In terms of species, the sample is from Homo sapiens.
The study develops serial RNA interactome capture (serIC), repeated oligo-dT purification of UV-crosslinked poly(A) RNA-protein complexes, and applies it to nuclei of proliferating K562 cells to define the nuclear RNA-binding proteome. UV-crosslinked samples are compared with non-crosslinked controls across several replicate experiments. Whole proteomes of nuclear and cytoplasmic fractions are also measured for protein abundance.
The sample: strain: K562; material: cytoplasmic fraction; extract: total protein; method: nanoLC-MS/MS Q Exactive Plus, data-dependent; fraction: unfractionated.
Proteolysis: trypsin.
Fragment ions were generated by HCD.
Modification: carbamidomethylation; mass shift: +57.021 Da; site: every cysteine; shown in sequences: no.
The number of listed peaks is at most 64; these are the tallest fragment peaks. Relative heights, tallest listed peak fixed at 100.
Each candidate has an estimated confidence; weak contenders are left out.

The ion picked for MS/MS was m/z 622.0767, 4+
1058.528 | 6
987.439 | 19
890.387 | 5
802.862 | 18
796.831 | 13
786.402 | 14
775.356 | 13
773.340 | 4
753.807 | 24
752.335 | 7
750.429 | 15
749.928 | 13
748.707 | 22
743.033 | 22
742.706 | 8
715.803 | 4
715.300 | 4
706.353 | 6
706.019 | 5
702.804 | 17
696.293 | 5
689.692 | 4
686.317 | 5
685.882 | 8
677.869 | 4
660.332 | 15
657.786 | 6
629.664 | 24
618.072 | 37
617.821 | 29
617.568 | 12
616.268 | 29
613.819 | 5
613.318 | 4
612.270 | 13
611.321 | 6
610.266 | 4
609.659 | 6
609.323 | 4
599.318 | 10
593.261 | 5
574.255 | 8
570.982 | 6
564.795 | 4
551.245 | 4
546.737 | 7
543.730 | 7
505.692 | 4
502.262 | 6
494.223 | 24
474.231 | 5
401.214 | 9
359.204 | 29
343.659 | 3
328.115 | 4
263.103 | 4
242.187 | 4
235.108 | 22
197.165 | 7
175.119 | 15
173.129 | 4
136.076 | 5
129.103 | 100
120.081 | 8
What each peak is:
- y1 +R, 175.12
- y3 +PE, 401.21
- y4 +T, 502.26
- y6 +GT, 660.33
- y7 +D, 775.36
- y8 +D, 890.39
- y9 +P, 987.44
- y9++, 494.22
- y17+++, 629.66
- y19++ +ND, 1058.53
- y19+++, 706.02
- y20+++ +Q, 748.71
- y21+++ +I, 786.40
- b2 +KI, 242.19
- b5 +QND, 599.32
- b12++, 685.88
- b13++ +K, 749.93
- b15+++ +PD, 570.98
- b16+++ +D, 609.32
- precursor-H2O++++, 617.57
- precursor-NH3++++, 617.82
- internal PDD, 328.12
- imm. F, 120.08
- b16+++ M+1, 609.66
- precursor-NH3++++ M+1, 618.07
- y19+++ M+1, 706.35
- b13++ M+1, 750.43
Rank 1: KIQNDAGVRIQFKPDDGTTPER (confident)
Modified residues: none | Theoretical neutral mass: 2484.2721 Da | Source protein: Far upstream element-binding protein 1 (FUBP1, Q96AE4)